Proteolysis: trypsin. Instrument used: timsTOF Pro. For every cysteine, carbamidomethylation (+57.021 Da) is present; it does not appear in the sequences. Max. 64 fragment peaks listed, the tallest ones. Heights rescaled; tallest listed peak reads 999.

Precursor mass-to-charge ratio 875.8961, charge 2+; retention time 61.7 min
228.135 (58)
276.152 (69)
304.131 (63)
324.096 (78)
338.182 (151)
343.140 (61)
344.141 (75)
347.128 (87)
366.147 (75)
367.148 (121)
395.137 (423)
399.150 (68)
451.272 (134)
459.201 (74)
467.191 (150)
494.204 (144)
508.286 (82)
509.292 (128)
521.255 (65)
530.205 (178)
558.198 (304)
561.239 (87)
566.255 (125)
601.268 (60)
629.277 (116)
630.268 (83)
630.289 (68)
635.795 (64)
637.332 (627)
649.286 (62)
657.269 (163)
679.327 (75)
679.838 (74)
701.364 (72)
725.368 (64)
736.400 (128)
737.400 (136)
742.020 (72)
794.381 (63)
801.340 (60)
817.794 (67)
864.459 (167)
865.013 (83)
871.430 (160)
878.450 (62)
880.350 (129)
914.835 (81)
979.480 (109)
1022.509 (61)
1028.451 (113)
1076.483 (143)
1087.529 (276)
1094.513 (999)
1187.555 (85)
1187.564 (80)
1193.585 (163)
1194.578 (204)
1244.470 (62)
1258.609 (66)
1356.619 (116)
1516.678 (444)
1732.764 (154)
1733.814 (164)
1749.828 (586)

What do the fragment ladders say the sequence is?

The uncharged mass of the precursor at m/z 875.8961 (2+) is 1749.778 Da.

From a start of water plus a proton (19.018), the y ions read from the C-terminal end:
y2 338.182: +319.164 = a gap, perhaps R + Y
y3 451.272: +113.090 = L/I
y4 508.286: +57.014 = G
y5 637.332: +129.046 = E
y6 736.400: +99.068 = V
y7 864.459: +128.059 = Q
y8 979.480: +115.021 = D
y9 1094.513: +115.033 = D
y10 1193.585: +99.072 = V
y12 1516.678: +323.093 = a gap, perhaps C(+57.02) + Y
What remains between the final y ion and the whole peptide (MH+)? 234.11 = a gap, perhaps A + Y, or F + S, or H + P

Reading the b ions from the N-terminus, with a proton (1.007) as the start:
b? 395.137: +394.130 = an unread stretch
b? 558.198: +163.061 = Y
b? 657.269: +99.071 = V

From b 395.137, y 1516.678 and the neutral mass: 160.02 = C(+57.02)

Reading, N- to C-terminus: <234.11>CYVDDQVEGL<319.164> (unresolved stretches are given as masses). Mass does not tell L from I, so L stands for either.

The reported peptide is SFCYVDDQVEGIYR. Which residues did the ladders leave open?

SF weighs 234.100, for the gap of 234.11.
YR weighs 319.164, for the gap of 319.164.
Its calculated mass is 1749.767 Da, and the precursor gives 1749.778.

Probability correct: 0.99
Fragment ions:
228.135	internal QV
338.182	y2
367.148	a3
395.137	b3
451.272	y3
508.286	y4
530.205	a4
558.198	b4
629.277	a5
637.332	y5
657.269	b5
736.400	y6
864.459	y7
979.480	y8
1076.483	y9-H2O
1094.513	y9
1193.585	y10
1356.619	y11
1516.678	y12